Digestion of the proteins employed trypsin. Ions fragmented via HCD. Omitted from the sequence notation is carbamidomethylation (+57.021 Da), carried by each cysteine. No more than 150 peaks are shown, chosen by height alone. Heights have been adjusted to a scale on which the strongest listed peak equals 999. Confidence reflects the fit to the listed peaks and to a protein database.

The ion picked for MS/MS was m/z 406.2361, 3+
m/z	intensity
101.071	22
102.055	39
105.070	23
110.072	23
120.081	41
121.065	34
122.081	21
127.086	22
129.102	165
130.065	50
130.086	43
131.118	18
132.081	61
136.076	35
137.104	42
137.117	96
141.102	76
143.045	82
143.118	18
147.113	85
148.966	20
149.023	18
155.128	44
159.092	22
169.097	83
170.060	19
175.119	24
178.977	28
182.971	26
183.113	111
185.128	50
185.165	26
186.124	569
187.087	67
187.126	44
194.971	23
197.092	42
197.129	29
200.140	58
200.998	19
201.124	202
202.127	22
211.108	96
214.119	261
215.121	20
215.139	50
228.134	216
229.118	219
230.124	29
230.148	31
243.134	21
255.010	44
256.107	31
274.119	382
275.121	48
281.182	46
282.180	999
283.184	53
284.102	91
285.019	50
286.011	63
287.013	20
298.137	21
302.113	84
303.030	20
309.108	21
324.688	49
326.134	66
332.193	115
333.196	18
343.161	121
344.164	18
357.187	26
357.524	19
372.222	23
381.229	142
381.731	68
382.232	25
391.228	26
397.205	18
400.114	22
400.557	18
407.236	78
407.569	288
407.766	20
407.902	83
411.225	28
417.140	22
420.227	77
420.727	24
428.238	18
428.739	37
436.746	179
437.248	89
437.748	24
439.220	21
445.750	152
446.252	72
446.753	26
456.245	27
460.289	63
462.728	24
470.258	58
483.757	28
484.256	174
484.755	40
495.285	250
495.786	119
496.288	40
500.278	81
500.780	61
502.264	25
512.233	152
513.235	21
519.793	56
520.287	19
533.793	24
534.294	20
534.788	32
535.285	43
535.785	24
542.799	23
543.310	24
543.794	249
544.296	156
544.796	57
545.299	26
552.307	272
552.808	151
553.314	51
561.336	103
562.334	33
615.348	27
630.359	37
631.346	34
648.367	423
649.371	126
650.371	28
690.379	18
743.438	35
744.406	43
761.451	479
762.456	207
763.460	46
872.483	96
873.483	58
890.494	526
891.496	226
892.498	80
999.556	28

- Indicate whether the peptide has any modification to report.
  None to report.

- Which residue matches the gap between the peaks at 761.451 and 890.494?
  A gap of 129.043 fits glutamate (E), residue mass 129.043.

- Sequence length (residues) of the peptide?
  Length: 11 residues.

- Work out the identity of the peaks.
  y8 at 890.494, y7 at 761.451, y6 at 648.367, y10²⁺ at 552.307, y9²⁺ at 495.285, y10-NH3²⁺ at 543.794, y8 iso1 at 891.496, b2 at 228.134, y7 iso1 at 762.456, y8-H2O²⁺ at 436.746, y1-H2O at 129.102, y10-NH3²⁺ iso1 at 544.296, y8²⁺ at 445.750, y10²⁺ iso1 at 552.808, y7²⁺ at 381.229, y6 iso1 at 649.371, int NVE at 343.161, y9²⁺ iso1 at 495.786, y3 at 332.193, y5 at 561.336, b2-NH3 at 211.108, y8-H2O at 872.483, y8-H2O²⁺ iso1 at 437.248, y1 at 147.113, y8 iso2 at 892.498, y8²⁺ iso1 at 446.252, y7²⁺ iso1 at 381.731, y4 at 460.289, y8-H2O iso1 at 873.483, a2 at 200.140, y10-NH3²⁺ iso2 at 544.796, y10²⁺ iso2 at 553.314, y6²⁺ at 324.688, y7 iso2 at 763.460, y1-NH3 at 130.086, y9²⁺ iso2 at 496.288, imm. E at 102.055, y6-H2O at 630.359, y7-H2O at 743.438, y6-NH3 at 631.346, y5 iso1 at 562.334, y6 iso2 at 650.371, b4 at 456.245, y8²⁺ iso2 at 446.753, y10-NH3²⁺ iso3 at 545.299, y7²⁺ iso2 at 382.232, y8-H2O²⁺ iso2 at 437.748, y7-H2O²⁺ at 372.222, imm. Q at 101.071, b4-NH3 at 439.220, y3 iso1 at 333.196, int NVE iso1 at 344.164, p-NH3³⁺ at 400.557

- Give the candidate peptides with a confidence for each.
  INVELSTKGQK (prob. 0.99)

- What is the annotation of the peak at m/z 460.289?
  It is y4 at m/z 460.289: the last 4 residues (KGQK), charge 1+.

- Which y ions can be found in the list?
  y1, y3, y4, y5, y6, y7, y8, y9 and y10.

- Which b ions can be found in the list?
  b2 and b4.

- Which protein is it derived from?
  RNA-binding protein 14 (RBM14, Q96PK6), residues 142 to 152.